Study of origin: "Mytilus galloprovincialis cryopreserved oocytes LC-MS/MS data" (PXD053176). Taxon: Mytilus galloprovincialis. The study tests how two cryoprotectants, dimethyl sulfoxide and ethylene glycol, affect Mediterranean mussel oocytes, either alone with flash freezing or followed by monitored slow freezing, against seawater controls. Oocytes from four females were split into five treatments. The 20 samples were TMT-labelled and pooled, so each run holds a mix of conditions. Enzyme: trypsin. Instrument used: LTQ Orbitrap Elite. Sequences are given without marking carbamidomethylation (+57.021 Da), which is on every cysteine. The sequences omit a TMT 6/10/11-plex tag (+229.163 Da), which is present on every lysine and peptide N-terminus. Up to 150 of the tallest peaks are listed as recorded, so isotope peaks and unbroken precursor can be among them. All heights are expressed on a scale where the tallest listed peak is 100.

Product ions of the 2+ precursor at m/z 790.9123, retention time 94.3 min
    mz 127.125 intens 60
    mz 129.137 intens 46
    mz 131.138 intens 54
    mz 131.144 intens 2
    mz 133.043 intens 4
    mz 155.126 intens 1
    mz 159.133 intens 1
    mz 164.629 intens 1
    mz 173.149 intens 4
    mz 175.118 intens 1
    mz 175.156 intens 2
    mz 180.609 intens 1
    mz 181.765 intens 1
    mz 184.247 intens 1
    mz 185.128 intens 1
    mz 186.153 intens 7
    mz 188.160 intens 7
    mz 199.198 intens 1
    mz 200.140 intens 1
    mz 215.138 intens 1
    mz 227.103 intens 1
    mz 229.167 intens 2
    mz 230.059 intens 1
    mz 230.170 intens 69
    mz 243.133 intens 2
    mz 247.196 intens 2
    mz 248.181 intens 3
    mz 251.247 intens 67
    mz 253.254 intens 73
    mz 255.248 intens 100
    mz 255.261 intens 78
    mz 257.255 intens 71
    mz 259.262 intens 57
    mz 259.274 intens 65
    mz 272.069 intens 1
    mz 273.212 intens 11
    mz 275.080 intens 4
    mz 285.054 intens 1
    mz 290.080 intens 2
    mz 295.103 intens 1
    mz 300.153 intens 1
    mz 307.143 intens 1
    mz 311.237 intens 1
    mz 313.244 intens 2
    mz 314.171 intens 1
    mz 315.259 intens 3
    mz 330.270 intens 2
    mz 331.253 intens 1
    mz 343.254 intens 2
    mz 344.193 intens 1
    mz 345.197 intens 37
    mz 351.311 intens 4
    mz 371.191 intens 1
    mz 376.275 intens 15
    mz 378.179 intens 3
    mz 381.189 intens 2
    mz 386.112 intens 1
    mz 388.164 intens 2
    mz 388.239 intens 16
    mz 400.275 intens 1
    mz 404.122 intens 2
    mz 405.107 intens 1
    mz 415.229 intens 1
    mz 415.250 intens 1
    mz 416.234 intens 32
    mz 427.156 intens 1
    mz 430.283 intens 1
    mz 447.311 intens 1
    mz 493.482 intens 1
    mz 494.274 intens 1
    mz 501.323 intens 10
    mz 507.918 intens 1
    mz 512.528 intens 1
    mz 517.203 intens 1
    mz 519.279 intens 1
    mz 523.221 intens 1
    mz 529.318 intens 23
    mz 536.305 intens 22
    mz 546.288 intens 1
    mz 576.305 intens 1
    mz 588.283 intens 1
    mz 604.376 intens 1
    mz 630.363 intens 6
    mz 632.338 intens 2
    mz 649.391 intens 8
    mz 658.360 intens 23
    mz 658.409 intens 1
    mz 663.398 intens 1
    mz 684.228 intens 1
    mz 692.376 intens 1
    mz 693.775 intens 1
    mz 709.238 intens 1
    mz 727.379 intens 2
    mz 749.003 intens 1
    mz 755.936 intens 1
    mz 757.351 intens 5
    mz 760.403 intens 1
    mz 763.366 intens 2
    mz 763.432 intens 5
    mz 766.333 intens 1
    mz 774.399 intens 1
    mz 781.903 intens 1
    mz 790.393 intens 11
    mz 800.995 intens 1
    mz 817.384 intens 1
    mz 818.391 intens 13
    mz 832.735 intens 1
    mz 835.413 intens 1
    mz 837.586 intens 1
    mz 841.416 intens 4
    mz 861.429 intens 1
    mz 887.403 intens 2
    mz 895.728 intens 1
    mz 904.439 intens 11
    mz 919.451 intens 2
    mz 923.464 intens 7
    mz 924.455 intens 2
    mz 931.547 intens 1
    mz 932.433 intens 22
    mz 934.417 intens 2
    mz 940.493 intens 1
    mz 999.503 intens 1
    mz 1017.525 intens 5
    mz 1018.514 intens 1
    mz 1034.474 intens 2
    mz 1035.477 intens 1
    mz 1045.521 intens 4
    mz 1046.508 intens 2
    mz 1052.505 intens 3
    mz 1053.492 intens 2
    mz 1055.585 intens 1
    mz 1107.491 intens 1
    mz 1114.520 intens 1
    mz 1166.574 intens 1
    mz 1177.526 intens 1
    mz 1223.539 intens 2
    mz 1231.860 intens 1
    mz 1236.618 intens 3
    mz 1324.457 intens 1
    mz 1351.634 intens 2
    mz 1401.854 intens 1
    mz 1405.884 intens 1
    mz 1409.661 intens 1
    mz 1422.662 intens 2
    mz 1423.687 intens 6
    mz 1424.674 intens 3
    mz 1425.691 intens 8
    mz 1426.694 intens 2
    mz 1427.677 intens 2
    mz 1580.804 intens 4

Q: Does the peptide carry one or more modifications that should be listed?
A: None to report.

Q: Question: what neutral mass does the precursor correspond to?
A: It is 1579.810 Da, since (m/z − 1.00728) × 2 gives that value.

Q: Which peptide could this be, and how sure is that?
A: DALECNICK [0.99]

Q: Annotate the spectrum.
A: reporter (127.13), reporter (129.14), reporter (131.14), reporter (131.14), imm C(cam) (133.04), tag ion (230.17), internal ALE (314.17), b1 (345.20), y1 (376.28), internal ECN-18 (386.11), internal CNI (388.16), a2 (388.24), internal ECN (404.12), b2 (416.23), a3 (501.32), y2-17 (519.28), b3 (529.32), y2 (536.31), a4 (630.36), y3 (649.39), b4 (658.36), y4 (763.43), prec-18(2+) (781.90), a5 (790.39), b5 (818.39), a6 (904.44), y5 (923.46), b6 (932.43), a7 (1017.53), b7 (1045.52), y6 (1052.51), y8 (1236.62)